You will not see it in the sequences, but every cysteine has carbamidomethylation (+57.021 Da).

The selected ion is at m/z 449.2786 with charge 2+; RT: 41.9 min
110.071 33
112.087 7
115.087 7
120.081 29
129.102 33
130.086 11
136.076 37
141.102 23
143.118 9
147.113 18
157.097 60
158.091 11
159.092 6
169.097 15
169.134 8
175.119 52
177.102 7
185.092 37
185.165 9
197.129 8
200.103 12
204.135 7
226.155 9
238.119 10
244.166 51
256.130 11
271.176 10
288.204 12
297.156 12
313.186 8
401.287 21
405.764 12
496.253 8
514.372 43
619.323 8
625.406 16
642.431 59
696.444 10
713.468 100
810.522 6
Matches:
* SPAQILIR (50%)
* SPAQILLR (50%)
Leucine and isoleucine cannot be told apart here.
Precursor neutral mass: 896.543 Da
Labelled peaks (top candidate):
* 713.468 = y6
* 157.097 = a2
* 642.431 = y5
* 175.119 = y1
* 514.372 = y4
* 185.092 = b2
* 141.102 = internal-PA-CO
* 401.287 = y3
* 625.406 = y5-NH3
* 169.097 = internal-PA
* 200.103 = internal-AQ
* 288.204 = y2
* 405.764 = y7(2+)
* 297.156 = internal-PAQ
* 158.091 = y1-NH3
* 256.130 = b3
* 238.119 = b3-H2O
* 271.176 = y2-NH3
* 696.444 = y6-NH3
* 313.186 = internal-AQI
* 112.087 = immonium R-NH3
* 810.522 = y7

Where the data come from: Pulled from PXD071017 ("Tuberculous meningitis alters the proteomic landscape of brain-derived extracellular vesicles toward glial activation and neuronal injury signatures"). The specimen is from Oryctolagus cuniculus. Sample conditions: material: brain-derived extracellular vesicles. Enzyme: trypsin. Acquired on Orbitrap Exploris 240.